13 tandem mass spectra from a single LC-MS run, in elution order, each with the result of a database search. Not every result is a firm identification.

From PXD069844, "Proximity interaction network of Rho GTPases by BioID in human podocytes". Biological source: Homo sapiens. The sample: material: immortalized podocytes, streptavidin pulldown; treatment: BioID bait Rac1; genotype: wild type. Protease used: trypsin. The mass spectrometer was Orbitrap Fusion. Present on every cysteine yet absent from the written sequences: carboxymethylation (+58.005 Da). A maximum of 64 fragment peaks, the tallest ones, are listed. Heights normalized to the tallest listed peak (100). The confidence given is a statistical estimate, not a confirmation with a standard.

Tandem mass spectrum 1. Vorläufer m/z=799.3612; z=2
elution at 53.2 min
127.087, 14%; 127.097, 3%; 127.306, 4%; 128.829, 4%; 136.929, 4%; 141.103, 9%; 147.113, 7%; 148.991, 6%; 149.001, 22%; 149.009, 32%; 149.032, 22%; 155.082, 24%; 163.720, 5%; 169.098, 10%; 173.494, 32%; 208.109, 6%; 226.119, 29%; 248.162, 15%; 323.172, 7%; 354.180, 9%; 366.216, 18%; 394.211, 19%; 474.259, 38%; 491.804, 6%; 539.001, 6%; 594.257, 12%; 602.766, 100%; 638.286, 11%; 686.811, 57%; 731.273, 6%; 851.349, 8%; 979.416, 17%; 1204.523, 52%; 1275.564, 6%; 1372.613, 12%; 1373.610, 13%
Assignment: GPAPAPQQCSEPETK [99%]
Molecular formula: C66H104N18O26S
Theoretical neutral mass: 1596.7090 Da
Fragment annotation: 127.087 [a2], 141.103 [internal PA-CO], 147.113 [y1], 155.082 [b2], 169.098 [internal PA], 208.109 [b3-H2O], 226.119 [b3], 248.162 [y2], 323.172 [b4], 354.180 [internal PQQ], 366.216 [a5], 394.211 [b5], 474.259 [y4], 594.257 [y10-NH3++], 602.766 [y10++], 638.286 [y11++], 686.811 [y12++], 731.273 [internal PQQCSE], 851.349 [y7], 979.416 [y8], 1204.523 [y10], 1275.564 [y11], 1372.613 [y12], 1373.610 [y12 M+1]

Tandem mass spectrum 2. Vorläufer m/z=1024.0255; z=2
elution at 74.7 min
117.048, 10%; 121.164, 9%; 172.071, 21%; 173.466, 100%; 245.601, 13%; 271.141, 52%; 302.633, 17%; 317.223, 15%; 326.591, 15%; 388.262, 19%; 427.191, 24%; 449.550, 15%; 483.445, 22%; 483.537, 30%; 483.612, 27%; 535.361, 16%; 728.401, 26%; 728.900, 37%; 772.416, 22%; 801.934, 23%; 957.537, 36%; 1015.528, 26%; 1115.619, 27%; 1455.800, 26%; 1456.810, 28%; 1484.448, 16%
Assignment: GNVFSSPTAAGTPNKETAGLK [90%]
Molecular formula: C88H143N25O31
Theoretical neutral mass: 2046.0382 Da
Fragment annotation: 172.071 [b2], 271.141 [b3], 317.223 [y3], 388.262 [y4], 728.401 [y15++], 728.900 [y15++ M+1], 957.537 [y9], 1015.528 [precursor-NH3++], 1115.619 [y11], 1455.800 [y15], 1456.810 [y15 M+1]

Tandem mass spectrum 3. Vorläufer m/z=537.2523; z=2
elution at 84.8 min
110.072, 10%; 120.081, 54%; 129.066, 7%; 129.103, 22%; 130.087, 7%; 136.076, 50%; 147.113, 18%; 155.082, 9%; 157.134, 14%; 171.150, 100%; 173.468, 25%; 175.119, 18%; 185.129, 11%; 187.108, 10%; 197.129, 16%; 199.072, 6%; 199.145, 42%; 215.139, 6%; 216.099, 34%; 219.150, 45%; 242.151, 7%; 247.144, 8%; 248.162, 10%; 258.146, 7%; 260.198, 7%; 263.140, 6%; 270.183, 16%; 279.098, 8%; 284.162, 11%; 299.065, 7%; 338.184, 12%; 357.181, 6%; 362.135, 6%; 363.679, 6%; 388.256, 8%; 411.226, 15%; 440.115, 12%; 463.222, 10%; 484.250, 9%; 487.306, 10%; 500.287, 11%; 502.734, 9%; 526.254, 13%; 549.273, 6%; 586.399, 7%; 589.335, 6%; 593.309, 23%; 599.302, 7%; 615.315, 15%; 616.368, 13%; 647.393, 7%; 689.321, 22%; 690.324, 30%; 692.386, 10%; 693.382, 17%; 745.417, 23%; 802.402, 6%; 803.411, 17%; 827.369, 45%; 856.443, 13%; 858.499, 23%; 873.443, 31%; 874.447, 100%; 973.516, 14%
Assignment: FVDYCLQK [95%]
Molecular formula: C49H72N10O15S
Theoretical neutral mass: 1072.4899 Da
Fragment annotation: 120.081 [imm F], 129.103 [y1-H2O], 130.087 [y1-NH3], 136.076 [imm Y], 147.113 [y1], 219.150 [a2], 247.144 [b2], 258.146 [y2-NH3], 388.256 [y3], 440.115 [internal DYC], 549.273 [y4], 827.369 [y6]
Looks chimeric with: VVAIYDYTK, 2+, precursor 536.29. Ions: 199.145 [b2], 248.162 [y2], 270.183 [b3], 411.226 [y3], 526.254 [y4], 802.402 [y6]

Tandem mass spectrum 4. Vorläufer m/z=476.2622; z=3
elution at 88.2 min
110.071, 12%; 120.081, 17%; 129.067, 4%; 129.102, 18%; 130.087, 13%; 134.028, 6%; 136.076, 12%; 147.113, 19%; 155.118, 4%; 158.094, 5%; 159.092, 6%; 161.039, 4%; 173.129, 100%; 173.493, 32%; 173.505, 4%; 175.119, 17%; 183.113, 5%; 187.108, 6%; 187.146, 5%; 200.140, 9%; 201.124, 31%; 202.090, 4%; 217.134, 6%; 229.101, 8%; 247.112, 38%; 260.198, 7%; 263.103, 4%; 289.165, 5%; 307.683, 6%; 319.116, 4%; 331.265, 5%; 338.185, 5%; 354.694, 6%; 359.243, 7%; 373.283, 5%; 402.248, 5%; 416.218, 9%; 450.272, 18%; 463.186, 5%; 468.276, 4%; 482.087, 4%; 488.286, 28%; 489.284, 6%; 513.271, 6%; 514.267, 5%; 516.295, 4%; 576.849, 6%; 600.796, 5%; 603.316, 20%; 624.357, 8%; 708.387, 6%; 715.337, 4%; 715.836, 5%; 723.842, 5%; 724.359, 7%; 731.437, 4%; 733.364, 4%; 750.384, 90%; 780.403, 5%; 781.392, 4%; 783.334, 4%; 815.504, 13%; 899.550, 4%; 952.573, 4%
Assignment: CITVHGTNGLLIK [99%]
Molecular formula: C62H107N17O19S
Theoretical neutral mass: 1425.7650 Da
Fragment annotation: 110.071 [imm H], 129.102 [y1-H2O], 130.087 [y1-NH3], 134.028 [a1], 147.113 [y1], 187.146 [y3++], 247.112 [a2], 260.198 [y2], 373.283 [y3], 468.276 [y9-NH3++], 576.849 [y11++], 815.504 [y8], 952.573 [y9]
Looks chimeric with: TVFDEAIR, 2+, precursor 475.75. Ions: 175.119 [y1], 201.124 [b2], 359.243 [y3], 488.286 [y4], 603.316 [y5], 750.384 [y6]

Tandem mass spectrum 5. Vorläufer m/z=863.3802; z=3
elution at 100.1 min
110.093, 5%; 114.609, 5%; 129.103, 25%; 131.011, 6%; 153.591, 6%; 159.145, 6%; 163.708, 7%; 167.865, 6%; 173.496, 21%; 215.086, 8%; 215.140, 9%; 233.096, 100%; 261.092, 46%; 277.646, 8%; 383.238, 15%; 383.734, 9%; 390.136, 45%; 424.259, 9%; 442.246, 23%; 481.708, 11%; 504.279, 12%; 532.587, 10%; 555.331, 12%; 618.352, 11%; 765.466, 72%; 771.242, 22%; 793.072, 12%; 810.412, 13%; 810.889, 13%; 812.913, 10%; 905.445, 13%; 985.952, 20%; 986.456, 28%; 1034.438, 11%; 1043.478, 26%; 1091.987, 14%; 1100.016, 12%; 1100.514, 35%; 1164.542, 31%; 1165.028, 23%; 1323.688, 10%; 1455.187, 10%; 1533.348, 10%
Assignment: CVELDCWDGKGEDQEPIITHGK [90%]
Molecular formula: C109H166N28O41S2
Theoretical neutral mass: 2587.1207 Da
Fragment annotation: 129.103 [y1-H2O], 215.140 [internal IT], 233.096 [a2], 261.092 [b2], 383.238 [y7++], 390.136 [b3], 442.246 [y4], 555.331 [y5], 765.466 [y7], 905.445 [y16++], 985.952 [y17++], 986.456 [y17++ M+1], 1043.478 [y18++], 1100.016 [y19++], 1164.542 [y20++], 1323.688 [y12]

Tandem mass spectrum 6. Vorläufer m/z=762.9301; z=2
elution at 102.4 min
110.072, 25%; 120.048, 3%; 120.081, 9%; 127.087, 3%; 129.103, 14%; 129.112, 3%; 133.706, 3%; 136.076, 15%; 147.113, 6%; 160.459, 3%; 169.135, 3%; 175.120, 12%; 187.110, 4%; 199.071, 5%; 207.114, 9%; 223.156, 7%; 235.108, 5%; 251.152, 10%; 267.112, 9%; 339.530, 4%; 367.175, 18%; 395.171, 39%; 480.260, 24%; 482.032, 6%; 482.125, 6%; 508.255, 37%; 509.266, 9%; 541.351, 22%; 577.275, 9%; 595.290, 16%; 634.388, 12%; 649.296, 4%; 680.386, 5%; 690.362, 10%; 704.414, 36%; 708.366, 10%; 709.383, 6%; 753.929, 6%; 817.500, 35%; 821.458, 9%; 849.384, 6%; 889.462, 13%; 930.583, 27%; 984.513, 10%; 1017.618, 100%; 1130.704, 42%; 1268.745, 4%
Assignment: GAEHLSLLYPVAVR [99%]
Molecular formula: C70H113N19O19
Theoretical neutral mass: 1523.8460 Da
Fragment annotation: 110.072 [imm H], 136.076 [imm Y], 175.120 [y1], 223.156 [internal HL-CO], 251.152 [internal HL], 267.112 [internal EH], 367.175 [a4], 395.171 [b4], 480.260 [a5], 508.255 [b5], 541.351 [y5], 577.275 [b6-H2O], 595.290 [b6], 634.388 [y11++], 690.362 [b7-H2O], 704.414 [y6], 708.366 [b7], 753.929 [precursor-H2O++], 817.500 [y7], 821.458 [b8], 930.583 [y8], 984.513 [b9], 1017.618 [y9], 1130.704 [y10]

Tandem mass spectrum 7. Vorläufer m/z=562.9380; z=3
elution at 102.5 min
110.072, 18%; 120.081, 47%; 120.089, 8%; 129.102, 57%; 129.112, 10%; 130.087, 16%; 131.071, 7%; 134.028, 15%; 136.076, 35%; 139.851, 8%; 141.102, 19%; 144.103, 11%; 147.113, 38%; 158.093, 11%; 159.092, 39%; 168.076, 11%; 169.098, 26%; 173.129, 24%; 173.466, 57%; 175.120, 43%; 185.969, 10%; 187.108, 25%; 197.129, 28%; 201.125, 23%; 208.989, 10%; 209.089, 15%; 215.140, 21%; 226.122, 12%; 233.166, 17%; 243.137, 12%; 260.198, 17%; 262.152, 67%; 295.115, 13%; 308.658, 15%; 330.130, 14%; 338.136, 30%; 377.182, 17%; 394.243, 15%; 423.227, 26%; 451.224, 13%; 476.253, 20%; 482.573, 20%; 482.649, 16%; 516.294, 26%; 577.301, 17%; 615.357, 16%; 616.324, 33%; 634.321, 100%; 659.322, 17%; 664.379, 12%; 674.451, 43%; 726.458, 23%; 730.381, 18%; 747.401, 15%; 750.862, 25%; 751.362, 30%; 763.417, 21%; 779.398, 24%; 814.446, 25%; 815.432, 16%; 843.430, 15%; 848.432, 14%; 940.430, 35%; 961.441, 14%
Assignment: APPPSLTDCIGTVDSR [99%]
Molecular formula: C70H115N19O27S
Theoretical neutral mass: 1685.7931 Da
Fragment annotation: 141.102 [a2], 158.093 [y1-NH3], 169.098 [b2], 175.120 [y1], 262.152 [y2], 308.658 [y6-H2O++], 377.182 [y3], 476.253 [y4], 577.301 [y5], 634.321 [y6], 664.379 [b7], 730.381 [y7-NH3], 747.401 [y7], 750.862 [y14-H2O++], 751.362 [y14-NH3++], 779.398 [b8], 940.430 [b9]

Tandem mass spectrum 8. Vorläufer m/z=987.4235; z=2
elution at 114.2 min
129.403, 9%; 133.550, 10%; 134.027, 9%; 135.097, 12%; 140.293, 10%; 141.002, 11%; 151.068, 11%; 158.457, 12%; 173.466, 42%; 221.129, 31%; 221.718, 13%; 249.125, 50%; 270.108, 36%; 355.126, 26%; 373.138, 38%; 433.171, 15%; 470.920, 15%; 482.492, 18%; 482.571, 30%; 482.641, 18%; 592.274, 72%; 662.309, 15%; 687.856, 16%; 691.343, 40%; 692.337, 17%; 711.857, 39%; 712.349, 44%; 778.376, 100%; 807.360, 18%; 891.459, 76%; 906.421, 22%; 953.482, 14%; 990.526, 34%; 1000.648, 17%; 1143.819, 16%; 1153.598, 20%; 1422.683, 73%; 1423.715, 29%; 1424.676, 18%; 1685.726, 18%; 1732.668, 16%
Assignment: DSSTCPGDYVLSVSENSR [90%]
Molecular formula: C79H124N22O35S
Theoretical neutral mass: 1972.8320 Da
Fragment annotation: 270.108 [internal PGD], 373.138 [b4-H2O], 592.274 [y5], 691.343 [y6], 711.857 [y13++], 778.376 [y7], 891.459 [y8], 990.526 [y9], 1153.598 [y10], 1422.683 [y13]

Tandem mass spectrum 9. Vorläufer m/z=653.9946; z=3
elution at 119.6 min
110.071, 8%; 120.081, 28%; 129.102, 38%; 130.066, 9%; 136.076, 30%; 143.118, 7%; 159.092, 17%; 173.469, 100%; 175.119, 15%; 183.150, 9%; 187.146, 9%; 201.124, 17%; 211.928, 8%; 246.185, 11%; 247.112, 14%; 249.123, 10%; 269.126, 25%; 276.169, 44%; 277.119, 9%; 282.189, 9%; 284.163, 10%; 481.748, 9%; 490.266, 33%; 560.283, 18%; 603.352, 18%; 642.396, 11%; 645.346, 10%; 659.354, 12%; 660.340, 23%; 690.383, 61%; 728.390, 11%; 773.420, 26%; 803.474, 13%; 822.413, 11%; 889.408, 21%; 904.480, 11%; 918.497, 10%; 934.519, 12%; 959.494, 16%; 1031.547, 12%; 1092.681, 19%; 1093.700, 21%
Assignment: DLKEELCPGNLSLVDTR [99%]
Molecular formula: C82H138N22O31S
Theoretical neutral mass: 1958.9619 Da
Fragment annotation: 175.119 [y1], 201.124 [a2], 269.126 [internal PGN], 276.169 [y2], 490.266 [y4], 603.352 [y5], 690.383 [y6], 728.390 [b6], 803.474 [y7], 889.408 [b7]

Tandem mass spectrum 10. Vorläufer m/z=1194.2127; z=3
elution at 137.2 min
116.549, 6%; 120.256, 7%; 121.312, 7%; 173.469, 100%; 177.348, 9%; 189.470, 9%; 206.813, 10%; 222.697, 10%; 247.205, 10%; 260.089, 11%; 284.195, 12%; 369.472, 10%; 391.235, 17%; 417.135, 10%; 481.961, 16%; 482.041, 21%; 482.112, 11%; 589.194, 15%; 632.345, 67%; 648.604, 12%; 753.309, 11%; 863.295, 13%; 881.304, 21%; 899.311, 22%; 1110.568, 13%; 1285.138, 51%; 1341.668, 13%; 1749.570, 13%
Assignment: DGSCSVEYIPYEAGTYSLNVTYGGHQVPGSPFK [60%]
Fragment annotation: 260.089 [b3], 391.235 [y3], 589.194 [b6-H2O], 632.345 [y6], 881.304 [b8-H2O], 899.311 [b8], 1110.568 [y11], 1285.138 [y24++], 1341.668 [y25++]

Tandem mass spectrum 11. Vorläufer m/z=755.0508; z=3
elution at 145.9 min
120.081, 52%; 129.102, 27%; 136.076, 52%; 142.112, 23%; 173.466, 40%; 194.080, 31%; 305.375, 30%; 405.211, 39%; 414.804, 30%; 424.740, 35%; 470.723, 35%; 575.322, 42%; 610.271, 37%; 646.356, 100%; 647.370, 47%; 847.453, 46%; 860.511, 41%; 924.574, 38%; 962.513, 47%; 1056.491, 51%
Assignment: TTSCQHLVQYLATIAGISGNK [90%]
Molecular formula: C97H159N27O33S
Theoretical neutral mass: 2262.1314 Da
Fragment annotation: 129.102 [y1-H2O], 136.076 [imm Y], 405.211 [y4], 575.322 [y6], 610.271 [b10++], 646.356 [y7], 1056.491 [b9]

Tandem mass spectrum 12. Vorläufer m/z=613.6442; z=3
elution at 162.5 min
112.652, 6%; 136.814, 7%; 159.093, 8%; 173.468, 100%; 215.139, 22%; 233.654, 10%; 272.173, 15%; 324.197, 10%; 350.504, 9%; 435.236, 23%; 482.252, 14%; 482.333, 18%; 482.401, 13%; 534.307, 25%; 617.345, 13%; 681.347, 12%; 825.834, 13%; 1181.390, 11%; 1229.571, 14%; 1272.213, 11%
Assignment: EIVSGWLEMLM[+15.9949]VYPR [85%]; alternatively EIVSGWLEM[+15.9949]LMVYPR [5%]
Too few site-determining ions to place the modification firmly.
Molecular formula: C84H131N19O23S2
Theoretical neutral mass: 1837.9107 Da
Fragment annotation, taking the likeliest candidate: 159.093 [imm W], 215.139 [a2], 272.173 [y2], 324.197 [b3-H2O], 435.236 [y3], 534.307 [y4], 681.347 [y5]

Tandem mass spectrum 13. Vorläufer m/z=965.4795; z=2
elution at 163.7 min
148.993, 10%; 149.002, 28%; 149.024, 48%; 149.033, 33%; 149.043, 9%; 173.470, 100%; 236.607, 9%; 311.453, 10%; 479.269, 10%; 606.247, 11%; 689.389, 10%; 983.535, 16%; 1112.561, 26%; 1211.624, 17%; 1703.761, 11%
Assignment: LSM[+15.9949]EELVEFFQETLAK [90%]
Molecular formula: C87H136N18O29S
Theoretical neutral mass: 1928.9441 Da
Fragment annotation: 606.247 [b5], 689.389 [y6], 983.535 [y8], 1112.561 [y9], 1211.624 [y10]